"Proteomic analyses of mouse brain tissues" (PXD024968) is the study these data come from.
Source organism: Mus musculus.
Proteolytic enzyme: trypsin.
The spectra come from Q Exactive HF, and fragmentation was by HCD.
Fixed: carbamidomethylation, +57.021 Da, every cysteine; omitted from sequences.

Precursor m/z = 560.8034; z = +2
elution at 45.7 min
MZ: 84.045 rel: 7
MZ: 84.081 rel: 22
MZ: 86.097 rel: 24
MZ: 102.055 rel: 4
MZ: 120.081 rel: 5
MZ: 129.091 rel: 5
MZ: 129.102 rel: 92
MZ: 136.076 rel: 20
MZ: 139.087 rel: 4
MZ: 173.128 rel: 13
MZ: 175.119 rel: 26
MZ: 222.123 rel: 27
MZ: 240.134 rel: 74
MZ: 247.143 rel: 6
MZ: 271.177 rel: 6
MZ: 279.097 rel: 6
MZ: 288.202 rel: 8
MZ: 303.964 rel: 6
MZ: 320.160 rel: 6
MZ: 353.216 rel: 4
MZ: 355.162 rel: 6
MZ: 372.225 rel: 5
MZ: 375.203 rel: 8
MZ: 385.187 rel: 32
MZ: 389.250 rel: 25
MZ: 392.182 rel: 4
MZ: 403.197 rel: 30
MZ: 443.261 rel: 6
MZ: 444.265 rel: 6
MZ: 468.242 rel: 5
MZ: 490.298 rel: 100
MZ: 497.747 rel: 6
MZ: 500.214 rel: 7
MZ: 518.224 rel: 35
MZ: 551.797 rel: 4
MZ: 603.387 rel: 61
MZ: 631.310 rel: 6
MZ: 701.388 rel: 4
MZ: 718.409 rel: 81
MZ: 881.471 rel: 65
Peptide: [Gln->pyro-Glu]-QKYDITTLR, almost certain, 99%
Modifications: cyclisation to pyroglutamate on the N-terminus | Theoretical neutral mass: 1119.5924 Da | Intensity explained: 80% | Precursor neutral mass: 1119.592 Da
Annotation:
a1 84.045
imm. K-NH3 84.081
imm. L/I 86.097
imm. Y 136.076
y1 175.119
b2-H2O 222.123
b2 240.134
y2-NH3 271.177
YD internal 279.097
y2 288.202
y3-NH3 372.225
a3 375.203
b3-H2O 385.187
y3 389.250
YDI internal 392.182
b3 403.197
y4 490.298
b4-H2O 500.214
b4 518.224
p-H2O^2 551.797
y5 603.387
b5 631.310
y6-NH3 701.388
y6 718.409
y7 881.471